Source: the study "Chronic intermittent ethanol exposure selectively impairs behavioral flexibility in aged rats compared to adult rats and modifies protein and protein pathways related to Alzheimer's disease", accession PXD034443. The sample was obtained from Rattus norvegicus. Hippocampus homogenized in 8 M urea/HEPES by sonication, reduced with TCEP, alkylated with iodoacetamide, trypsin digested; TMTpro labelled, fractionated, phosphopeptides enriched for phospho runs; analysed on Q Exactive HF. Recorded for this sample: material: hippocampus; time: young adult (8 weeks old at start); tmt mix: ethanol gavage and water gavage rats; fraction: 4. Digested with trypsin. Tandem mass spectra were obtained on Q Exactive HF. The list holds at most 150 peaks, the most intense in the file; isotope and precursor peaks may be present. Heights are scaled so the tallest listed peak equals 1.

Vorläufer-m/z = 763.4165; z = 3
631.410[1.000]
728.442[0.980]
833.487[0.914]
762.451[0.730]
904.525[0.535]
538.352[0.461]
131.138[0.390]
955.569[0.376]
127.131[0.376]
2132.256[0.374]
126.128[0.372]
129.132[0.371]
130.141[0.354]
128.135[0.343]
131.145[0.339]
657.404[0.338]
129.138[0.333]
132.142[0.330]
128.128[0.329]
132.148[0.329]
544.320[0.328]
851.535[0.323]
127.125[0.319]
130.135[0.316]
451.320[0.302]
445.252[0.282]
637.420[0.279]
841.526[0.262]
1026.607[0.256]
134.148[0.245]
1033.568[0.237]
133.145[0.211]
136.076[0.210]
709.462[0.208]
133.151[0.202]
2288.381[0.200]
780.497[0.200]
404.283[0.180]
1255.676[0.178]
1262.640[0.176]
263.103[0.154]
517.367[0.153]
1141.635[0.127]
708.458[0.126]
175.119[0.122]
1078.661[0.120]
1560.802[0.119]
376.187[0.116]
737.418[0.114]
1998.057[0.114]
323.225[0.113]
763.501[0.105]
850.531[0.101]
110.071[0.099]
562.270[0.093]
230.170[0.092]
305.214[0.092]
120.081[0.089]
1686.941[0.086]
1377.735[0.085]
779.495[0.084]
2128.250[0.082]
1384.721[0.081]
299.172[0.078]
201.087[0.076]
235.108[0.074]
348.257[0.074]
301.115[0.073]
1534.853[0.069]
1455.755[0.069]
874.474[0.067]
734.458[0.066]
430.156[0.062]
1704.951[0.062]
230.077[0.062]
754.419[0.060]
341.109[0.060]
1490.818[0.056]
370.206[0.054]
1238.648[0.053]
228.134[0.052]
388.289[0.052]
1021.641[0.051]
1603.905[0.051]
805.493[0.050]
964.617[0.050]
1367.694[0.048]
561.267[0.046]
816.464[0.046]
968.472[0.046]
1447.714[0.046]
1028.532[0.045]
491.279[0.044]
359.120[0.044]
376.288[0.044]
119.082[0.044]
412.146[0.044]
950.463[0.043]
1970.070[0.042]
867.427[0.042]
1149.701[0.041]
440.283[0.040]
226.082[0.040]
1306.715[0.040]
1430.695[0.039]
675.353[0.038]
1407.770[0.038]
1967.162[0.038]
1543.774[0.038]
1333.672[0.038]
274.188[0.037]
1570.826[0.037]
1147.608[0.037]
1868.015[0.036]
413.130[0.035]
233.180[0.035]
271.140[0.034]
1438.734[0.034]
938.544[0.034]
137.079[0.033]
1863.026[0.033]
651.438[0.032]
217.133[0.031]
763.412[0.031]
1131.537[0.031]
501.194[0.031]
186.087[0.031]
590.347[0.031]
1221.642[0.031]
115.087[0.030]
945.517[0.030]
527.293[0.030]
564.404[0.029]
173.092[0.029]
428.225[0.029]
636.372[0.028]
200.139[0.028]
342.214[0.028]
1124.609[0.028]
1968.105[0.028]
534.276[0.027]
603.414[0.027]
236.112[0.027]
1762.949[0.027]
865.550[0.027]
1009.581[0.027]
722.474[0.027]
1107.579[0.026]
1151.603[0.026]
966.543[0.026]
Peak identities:
- 175.119: y1 +R
- 274.188: y2 +V
- 445.252: y4 +GN
- 544.320: y5 +V
- 657.404: y6 +I
- 728.442: y7 +A
- 841.526: y8 +I
- 955.569: y9 +N
- 1026.607: y10 +A
- 1141.635: y11 +D
- 1255.676: y12 +N
- 1384.721: y13 +E
- 1455.755: y14 +A
- 404.283: b1 +(tmtpro)-V
- 517.367: b2 +L
- 631.410: b3 +N
- 833.487: b5 +MA
- 904.525: b6 +A
- 1033.568: b7 +E
- 1147.608: b8 +N
- 1262.640: b9 +D
- 1333.672: b10 +A
- 1447.714: b11 +N
- 1560.802: b12 +I
- 428.225: y4-NH3
- 527.293: y5-NH3
- 938.544: y9-NH3
- 1009.581: y10-NH3
- 1124.609: y11-NH3
- 1238.648: y12-NH3
- 1367.694: y13-NH3
- 1438.734: y14-NH3
- 816.464: b5-NH3
- 1430.695: b11-NH3
- 1543.774: b12-NH3
- 376.288: a1
- 603.414: a3
- 805.493: a5
- 763.412: precursor³⁺
- 173.092: internal AE-CO
- 186.087: internal AN
- 200.139: internal LN-CO
- 201.087: internal AE
- 228.134: internal LN
- 230.077: internal ND
- 271.140: internal VGN
- 299.172: internal ANI
- 301.115: internal NDA
- 341.109: internal END-H2O
- 359.120: internal END
- 370.206: internal ANIA
- 430.156: internal AEND
- 305.214: whole tag
- 126.128: reporter ion
- 127.125: reporter ion
- 127.131: reporter ion
- 128.128: reporter ion
- 128.135: reporter ion
- 129.132: reporter ion
- 129.138: reporter ion
- 130.135: reporter ion
- 130.141: reporter ion
- 131.138: reporter ion
- 131.145: reporter ion
- 132.142: reporter ion
- 132.148: reporter ion
- 133.145: reporter ion
- 133.151: reporter ion
- 134.148: reporter ion
Candidate peptides:
1. (tmtpro)-VLNMAAENDANIAIVGNVR (prob. 99%)
Precursor mass error: -0.1 ppm | Bonds covered: 16 of 18 | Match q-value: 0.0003 | Taxon: Rattus norvegicus | Residues whose order the peaks leave open: M4-A5, G16-N17